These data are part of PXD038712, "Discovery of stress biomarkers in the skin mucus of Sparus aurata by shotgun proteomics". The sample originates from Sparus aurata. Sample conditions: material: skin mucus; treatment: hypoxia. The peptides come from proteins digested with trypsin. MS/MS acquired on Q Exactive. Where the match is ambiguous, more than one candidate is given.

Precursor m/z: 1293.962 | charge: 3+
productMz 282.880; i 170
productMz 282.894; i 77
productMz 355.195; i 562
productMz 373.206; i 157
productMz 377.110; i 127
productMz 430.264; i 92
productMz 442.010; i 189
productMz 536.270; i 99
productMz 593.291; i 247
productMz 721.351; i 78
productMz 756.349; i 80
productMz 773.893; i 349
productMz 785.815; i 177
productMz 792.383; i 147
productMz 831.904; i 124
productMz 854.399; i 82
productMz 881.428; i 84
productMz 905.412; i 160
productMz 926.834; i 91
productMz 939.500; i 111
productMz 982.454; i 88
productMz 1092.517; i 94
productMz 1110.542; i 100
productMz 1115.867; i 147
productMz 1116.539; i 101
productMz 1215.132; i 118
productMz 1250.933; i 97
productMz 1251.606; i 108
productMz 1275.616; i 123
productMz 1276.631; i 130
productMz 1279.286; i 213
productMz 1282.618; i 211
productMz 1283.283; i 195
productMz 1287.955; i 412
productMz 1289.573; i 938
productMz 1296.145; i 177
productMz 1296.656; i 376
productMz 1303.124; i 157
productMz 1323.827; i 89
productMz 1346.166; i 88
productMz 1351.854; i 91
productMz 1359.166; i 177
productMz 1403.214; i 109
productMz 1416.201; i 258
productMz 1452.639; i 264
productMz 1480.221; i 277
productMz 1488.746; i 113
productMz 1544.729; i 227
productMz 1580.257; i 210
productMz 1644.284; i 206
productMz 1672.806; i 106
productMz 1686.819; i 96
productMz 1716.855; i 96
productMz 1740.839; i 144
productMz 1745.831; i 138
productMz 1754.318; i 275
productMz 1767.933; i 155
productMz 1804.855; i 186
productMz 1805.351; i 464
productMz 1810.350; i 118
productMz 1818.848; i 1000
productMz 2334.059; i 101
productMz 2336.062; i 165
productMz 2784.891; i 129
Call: ESC[Carbamidomethyl]LGTTRPATDYPLVTLNEDRNILEEAQGYEPK
Confidence: high, 90%
PTMs: carbamidomethylation on C3; Chemical formula: C166H263N45O60S; Calculated mass: 3878.8633 Da; Bonds covered: 16 of 33; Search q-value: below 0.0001; Protein match: Coatomer subunit beta' (COPB2, A0A671Z3D3); Observed mass: 3878.864 Da
Annotated peaks:
mz,ion
355.20,y3-H2O
373.21,y3
377.11,b3
536.27,y4
593.29,y5
721.35,y6
773.89,y13++
792.38,y7
881.43,b16++
905.41,b8
1250.93,y33+++
1276.63,y11
1287.96,p-H2O+++
1289.57,b12
1296.15,y22++
1296.66,y22++ isotope
1359.17,b24++
1452.64,b13
1480.22,b26++
1544.73,b27++
1580.26,b28++
1644.28,b29++
1672.81,b30++
1686.82,y30-H2O++
1745.83,b31-NH3++
1754.32,b31++
1810.35,b32-NH3++
1818.85,b32++
2334.06,b21